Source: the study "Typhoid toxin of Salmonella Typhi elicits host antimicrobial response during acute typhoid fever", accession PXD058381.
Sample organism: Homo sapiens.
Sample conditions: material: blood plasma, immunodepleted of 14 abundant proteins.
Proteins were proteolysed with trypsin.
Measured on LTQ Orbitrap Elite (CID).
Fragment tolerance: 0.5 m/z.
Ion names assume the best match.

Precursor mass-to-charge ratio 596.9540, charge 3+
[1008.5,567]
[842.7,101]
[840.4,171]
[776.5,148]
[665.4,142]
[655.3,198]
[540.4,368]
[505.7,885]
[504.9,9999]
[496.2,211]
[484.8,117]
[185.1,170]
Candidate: unidentified
Neutral mass: 1787.840 Da